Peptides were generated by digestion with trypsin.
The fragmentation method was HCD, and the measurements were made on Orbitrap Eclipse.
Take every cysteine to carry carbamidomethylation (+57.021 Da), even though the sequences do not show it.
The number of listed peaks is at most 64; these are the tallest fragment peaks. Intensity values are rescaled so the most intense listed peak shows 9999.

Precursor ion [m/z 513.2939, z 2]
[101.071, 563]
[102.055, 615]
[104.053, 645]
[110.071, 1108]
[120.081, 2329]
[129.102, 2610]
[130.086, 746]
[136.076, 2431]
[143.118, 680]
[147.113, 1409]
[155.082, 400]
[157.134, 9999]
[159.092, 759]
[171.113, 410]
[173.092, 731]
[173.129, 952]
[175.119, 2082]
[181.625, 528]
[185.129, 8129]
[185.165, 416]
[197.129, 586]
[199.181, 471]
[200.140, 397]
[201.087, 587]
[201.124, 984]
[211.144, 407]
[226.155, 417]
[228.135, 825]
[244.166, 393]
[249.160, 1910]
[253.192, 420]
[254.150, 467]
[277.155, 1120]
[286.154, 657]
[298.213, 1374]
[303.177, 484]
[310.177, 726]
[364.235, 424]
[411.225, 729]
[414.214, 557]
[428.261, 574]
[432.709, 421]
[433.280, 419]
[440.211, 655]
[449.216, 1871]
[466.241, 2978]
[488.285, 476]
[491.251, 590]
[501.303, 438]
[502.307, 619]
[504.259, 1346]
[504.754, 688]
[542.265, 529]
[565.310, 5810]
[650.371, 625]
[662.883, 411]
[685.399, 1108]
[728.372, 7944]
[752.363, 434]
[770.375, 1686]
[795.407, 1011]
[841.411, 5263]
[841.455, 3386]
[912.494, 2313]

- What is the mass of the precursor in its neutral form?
  It is 1024.573 Da, since (m/z − 1.00728) × 2 gives that value.

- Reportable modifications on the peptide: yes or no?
  No, none.

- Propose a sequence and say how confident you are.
  LALYVYQR (confidence 0.99)

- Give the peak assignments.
  - 101.071: Imm-Q
- 136.076: Imm-Y
- 157.134: a2+
- 175.119: y1+
- 185.129: b2+
- 249.160: int LY-CO
- 277.155: int LY
- 286.154: y2-NH3+
- 298.213: b3+
- 303.177: y2+
- 449.216: y3-NH3+
- 466.241: y3+
- 565.310: y4+
- 728.372: y5+
- 841.455: y6+
- 912.494: y7+

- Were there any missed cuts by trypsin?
  No missed sites.